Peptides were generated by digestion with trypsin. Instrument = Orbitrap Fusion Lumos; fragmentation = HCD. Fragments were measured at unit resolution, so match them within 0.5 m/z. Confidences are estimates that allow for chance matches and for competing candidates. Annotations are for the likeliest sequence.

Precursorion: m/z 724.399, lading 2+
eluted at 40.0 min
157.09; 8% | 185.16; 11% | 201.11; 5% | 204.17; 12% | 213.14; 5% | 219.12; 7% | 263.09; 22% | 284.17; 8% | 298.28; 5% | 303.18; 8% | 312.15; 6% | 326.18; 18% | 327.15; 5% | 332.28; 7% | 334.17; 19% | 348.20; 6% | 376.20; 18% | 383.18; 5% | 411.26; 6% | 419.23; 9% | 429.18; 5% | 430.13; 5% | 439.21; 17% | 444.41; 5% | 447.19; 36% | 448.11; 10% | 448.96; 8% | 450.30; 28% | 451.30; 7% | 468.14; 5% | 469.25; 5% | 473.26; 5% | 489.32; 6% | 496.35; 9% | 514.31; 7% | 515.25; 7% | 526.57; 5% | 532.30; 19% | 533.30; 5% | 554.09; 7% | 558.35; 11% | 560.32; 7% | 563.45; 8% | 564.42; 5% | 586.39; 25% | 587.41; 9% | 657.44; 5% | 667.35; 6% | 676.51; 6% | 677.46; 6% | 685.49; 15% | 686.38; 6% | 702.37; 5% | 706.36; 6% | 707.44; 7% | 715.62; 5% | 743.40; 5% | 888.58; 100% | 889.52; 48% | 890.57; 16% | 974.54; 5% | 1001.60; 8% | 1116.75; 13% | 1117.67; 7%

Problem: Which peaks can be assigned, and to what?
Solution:
y2 +GK: 204.17
y3 +V: 303.18
y4 +F: 450.30
y5 +I: 563.45
y6 +I: 676.51
y8 +PD: 888.58
y9 +I: 1001.60
y10 +D: 1116.75
b2 +LA: 185.16
b3 +M[+15.9949]: 332.28
b4 +D: 447.19
b5 +I: 560.32
b6 +P: 657.44
b4-H2O: 429.18
a2: 157.09
a4: 419.23
a5: 532.30
b4 iso1: 448.11
y4 iso1: 451.30
y8 iso1: 889.52

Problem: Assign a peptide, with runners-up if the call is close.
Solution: LAM[+15.9949]DIPDIIFVGK - 0.99

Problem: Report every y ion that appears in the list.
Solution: y2, y3, y4, y5, y6, y8, y9 and y10.

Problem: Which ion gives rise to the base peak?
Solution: m/z 888.58, ion y8, the last 8 residues (PDIIFVGK), charge 1+.

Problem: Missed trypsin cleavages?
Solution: Zero missed sites.